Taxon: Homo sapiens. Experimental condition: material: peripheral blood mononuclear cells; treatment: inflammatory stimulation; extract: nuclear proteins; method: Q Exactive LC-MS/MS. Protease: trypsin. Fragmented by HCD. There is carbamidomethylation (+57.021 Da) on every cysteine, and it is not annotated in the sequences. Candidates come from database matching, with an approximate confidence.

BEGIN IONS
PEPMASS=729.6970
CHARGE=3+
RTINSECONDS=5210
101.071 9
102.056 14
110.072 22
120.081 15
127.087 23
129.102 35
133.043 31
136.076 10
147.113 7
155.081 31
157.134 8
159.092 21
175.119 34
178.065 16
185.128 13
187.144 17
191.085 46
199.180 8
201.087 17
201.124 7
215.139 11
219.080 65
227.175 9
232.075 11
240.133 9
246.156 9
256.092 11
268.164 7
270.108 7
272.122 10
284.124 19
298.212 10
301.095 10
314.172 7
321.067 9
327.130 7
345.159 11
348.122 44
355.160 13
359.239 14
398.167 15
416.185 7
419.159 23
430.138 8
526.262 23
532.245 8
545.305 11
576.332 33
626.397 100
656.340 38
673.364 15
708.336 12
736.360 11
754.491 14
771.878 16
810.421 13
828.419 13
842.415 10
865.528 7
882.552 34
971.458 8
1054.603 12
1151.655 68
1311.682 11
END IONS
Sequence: M[Oxidation]AEALLACCPGDQKPGILAR, confident
Elemental formula: C91H155N27O29S3 | Calculated monoisotopic mass: 2186.0646 Da | Precursor error: +2.1 ppm | Cleavages seen: 15 of 19 | Protein: Nesprin-3 (SYNE3, Q6ZMZ3) | Precursor neutral mass: 2186.069 Da
Assignments: 626.397 = y_6, 1151.655 = y_11, 219.080 = b_2, 191.085 = a_2, 348.122 = b_3, 656.340 = y_12^2+, 175.119 = y_1, 882.552 = y_8, 576.332 = y_11^2+, 155.081 = b_2-64, 133.043 = imm. C(cam), 419.159 = b_4, 526.262 = int. PGDQK, 284.124 = b_3-64, 201.087 = int. AE, 771.878 = y_14^2+, 398.167 = int. PGDQ, 102.056 = imm. E, 754.491 = y_7, 359.239 = y_3, 355.160 = b_4-64, 828.419 = y_15^2+, 185.128 = int. AL, 1054.603 = y_10, 736.360 = y_13^2+, 345.159 = int. LAC, 1311.682 = y_12, 232.075 = int. AC, 272.122 = int. AEA, 298.212 = int. ALL, 321.067 = int. CC, 101.071 = imm. Q, 227.175 = int. LL, 246.156 = y_2, 157.134 = int. AL-28, 199.180 = int. LL-28, 532.245 = b_5, 971.458 = b_18^2+, 430.138 = int. CPGD, 270.108 = int. PGD, 865.528 = y_8-17, 268.164 = int. PGI, 314.172 = int. EAL